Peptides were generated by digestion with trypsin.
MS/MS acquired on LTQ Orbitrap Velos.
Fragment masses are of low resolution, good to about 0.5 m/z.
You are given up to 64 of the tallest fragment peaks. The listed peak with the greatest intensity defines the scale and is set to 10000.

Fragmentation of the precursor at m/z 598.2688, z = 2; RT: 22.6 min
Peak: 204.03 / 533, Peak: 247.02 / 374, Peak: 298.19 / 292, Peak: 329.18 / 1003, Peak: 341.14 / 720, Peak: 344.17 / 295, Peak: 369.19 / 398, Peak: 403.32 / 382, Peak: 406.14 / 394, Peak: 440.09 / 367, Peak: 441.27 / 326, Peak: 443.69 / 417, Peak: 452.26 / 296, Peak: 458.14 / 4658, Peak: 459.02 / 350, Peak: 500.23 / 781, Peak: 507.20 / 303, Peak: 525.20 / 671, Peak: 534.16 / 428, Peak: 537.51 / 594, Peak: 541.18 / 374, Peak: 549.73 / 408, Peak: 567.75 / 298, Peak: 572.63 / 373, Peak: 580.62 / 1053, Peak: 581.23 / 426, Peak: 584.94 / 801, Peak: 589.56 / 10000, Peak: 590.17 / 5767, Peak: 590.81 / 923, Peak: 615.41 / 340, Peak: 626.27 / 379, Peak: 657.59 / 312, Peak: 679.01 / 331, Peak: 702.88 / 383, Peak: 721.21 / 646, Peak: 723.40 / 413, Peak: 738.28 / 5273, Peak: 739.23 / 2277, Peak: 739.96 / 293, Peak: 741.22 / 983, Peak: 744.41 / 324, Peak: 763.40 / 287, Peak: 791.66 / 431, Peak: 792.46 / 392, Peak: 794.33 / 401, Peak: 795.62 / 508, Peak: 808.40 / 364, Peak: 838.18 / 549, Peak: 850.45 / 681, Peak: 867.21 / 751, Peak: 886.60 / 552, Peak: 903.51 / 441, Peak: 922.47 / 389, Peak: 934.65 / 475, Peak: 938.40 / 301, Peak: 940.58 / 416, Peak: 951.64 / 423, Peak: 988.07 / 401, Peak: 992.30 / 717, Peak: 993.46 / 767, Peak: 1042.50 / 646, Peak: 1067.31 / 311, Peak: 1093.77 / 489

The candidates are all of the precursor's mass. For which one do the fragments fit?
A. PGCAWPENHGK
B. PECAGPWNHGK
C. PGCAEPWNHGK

Candidate C, PGCAEPWNHGK. In terms of matched b and y ions, the counts are 9 for A, 9 for B and 11 for C.

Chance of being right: 0.99
Identified fragments: {"y2": 204.03, "b4": 329.18, "y3": 341.14, "b5-H2O": 440.09, "b5": 458.14, "b5 isotope": 459.02, "parent-H2O++": 589.56, "parent-NH3++": 590.17, "y6": 738.28, "y6 isotope": 739.23, "b7": 741.22, "b8-NH3": 838.18, "y8": 938.40, "b9": 992.30}